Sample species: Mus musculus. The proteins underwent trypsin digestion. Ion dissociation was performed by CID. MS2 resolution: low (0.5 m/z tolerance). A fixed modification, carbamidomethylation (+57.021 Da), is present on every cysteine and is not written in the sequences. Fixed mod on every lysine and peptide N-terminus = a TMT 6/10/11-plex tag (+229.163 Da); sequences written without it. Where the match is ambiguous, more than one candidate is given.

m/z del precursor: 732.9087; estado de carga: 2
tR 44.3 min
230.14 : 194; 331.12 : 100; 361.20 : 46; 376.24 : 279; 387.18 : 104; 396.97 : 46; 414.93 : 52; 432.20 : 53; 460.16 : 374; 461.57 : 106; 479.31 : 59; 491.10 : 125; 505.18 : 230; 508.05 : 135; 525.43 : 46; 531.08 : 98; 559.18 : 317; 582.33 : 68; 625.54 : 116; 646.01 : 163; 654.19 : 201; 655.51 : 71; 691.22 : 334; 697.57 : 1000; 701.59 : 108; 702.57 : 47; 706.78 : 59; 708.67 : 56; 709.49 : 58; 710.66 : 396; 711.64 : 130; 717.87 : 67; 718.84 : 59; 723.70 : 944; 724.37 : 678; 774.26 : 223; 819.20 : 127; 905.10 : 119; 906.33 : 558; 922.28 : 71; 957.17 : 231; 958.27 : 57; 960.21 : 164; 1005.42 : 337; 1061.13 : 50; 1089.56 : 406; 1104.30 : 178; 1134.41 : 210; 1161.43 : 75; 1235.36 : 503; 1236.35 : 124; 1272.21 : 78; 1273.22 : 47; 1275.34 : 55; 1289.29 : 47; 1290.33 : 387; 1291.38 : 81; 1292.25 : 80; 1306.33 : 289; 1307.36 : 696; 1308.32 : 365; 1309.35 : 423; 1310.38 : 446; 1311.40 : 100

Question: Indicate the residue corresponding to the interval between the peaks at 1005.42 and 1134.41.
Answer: Subtraction gives 128.99, which matches the residue mass of glutamate (E) (129.04).

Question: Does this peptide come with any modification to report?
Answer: None.

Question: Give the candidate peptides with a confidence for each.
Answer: TEVSQWEK
Chance of being right: 0.99

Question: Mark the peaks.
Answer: [(331.12, "b1+"), (376.24, "y1+"), (432.20, "a2+"), (460.16, "b2+"), (505.18, "y2+"), (531.08, "a3+"), (559.18, "b3+"), (691.22, "y3+"), (723.70, "precursor-H2O++"), (774.26, "b5+"), (819.20, "y4+"), (906.33, "y5+"), (1005.42, "y6+"), (1089.56, "b7+"), (1134.41, "y7+")]